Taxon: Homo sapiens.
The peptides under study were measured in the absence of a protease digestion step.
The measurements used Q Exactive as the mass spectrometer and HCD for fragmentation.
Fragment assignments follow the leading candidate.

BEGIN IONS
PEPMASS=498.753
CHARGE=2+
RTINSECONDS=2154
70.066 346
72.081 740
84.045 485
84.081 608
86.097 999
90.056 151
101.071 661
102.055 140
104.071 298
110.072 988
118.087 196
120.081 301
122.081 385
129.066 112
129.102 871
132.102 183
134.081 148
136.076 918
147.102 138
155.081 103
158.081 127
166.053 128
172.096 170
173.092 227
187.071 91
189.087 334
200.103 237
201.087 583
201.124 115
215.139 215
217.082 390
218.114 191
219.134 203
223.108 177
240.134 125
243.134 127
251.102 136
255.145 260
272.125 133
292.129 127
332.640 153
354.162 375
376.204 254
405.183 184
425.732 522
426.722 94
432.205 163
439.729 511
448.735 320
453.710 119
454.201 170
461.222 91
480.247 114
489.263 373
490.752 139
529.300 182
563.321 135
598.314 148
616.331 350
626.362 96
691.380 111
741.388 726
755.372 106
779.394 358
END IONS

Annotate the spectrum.
90.056 is y1 +A, 218.114 is y2 +Q, 217.082 is b2 +SE, 529.300 is b5 +KLA, 616.331 is b6 +S, 779.394 is b7 +Y, 200.103 is y2-H2O, 201.087 is y2-NH3, 189.087 is a2, 84.045 is immonium E-H2O, 84.081 is immonium K-NH3, 86.097 is immonium L/I, 101.071 is immonium Q, 102.055 is immonium E, 136.076 is immonium Y

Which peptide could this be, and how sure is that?
1) SEKLASYQA, 0.98

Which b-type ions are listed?
b2, b5, b6 and b7.

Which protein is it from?
Myc proto-oncogene protein (MYC, P01106), residues 161 to 169.

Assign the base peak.
At m/z 86.097 the ion is immonium L/I, which denotes the immonium ion of leucine or isoleucine.

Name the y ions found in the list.
y1 and y2.